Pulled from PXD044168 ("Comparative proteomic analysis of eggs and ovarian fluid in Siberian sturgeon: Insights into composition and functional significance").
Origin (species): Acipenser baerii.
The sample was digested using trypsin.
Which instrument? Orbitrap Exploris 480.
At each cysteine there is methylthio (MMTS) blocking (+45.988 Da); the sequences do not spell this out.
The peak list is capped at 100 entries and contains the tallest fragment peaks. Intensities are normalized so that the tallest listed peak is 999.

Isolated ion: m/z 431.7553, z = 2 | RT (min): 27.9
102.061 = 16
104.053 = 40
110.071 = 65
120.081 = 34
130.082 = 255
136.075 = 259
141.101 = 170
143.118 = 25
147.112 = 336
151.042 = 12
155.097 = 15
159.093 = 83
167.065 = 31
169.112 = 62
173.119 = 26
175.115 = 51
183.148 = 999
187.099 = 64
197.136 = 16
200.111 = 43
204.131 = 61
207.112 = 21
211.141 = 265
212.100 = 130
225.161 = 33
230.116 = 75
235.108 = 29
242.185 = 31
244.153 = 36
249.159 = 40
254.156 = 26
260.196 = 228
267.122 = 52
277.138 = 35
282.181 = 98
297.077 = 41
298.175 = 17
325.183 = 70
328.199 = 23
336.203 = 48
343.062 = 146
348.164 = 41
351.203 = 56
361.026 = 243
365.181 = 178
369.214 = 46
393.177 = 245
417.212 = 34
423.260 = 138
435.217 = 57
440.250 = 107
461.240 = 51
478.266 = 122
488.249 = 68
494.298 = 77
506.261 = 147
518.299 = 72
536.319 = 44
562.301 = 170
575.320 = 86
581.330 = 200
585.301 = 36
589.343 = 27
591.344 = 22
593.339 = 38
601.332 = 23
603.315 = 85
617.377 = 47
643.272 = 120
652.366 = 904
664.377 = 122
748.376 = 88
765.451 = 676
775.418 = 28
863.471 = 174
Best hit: PLASAYIK 0.99
Modified residues: none; Elemental formula: C41H67N9O11; Calculated monoisotopic mass: 861.4960 Da; Precursor mass error: +0.0 ppm; Share of listed intensity explained: 57%; Cleavages seen: 7 of 7; Precursor neutral mass: 861.496 Da; Order not fixed by the main ion series: none
Peaks accounted for: 136.075: Imm-Y, 147.112: y1, 183.148: a2, 207.112: internal AY-CO, 211.141: b2, 235.108: internal AY, 242.185: y2-H2O, 260.196: y2, 282.181: b3, 351.203: b4-H2O, 369.214: b4, 393.177: internal ASAY, 423.260: y3, 440.250: b5, 494.298: y4, 575.320: a6, 581.330: y5, 585.301: b6-H2O, 603.315: b6, 652.366: y6, 765.451: y7